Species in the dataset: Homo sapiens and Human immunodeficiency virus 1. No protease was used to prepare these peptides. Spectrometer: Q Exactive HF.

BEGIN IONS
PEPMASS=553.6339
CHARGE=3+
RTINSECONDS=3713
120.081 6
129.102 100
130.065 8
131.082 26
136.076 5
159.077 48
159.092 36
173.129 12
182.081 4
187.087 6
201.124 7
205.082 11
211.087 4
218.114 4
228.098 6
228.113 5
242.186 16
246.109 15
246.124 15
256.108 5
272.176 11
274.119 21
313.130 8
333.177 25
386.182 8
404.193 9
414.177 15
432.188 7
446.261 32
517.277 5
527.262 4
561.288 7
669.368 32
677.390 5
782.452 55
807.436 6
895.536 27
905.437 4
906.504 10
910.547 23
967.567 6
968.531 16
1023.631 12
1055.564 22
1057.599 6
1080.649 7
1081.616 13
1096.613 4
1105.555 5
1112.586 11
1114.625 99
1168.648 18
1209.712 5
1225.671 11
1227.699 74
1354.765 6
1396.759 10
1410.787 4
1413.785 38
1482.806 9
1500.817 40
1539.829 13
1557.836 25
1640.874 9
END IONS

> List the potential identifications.
* TGSWIGLRNLDLKGE (confidence 0.99)

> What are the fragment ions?
a2	131.08
b2	159.08
imm W	159.09
y2	205.08
a3	218.11
b3-H2O	228.10
LK internal	242.19
b3	246.11
SW-CO internal	246.12
SW-H2O internal	256.11
SW internal	274.12
y3	333.18
a4	404.19
b4-H2O	414.18
b4	432.19
y4	446.26
b5-H2O	527.26
y5	561.29
y9	1057.60
y10-H2O	1096.61
y10	1114.63
y11	1227.70
y12-NH3	1396.76
y12	1413.79
y13-H2O	1482.81
y13	1500.82
y14-H2O	1539.83
y14	1557.84

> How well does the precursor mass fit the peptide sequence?
m/z (calc) = 553.6335; error = +0.7 ppm.

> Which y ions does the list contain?
y2, y3, y4, y5, y9, y10, y11, y12, y13 and y14.

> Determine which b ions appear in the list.
b2, b3 and b4.

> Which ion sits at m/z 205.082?
The annotation at m/z 205.082 is y2, which stands for the last 2 residues (GE), charge 1+.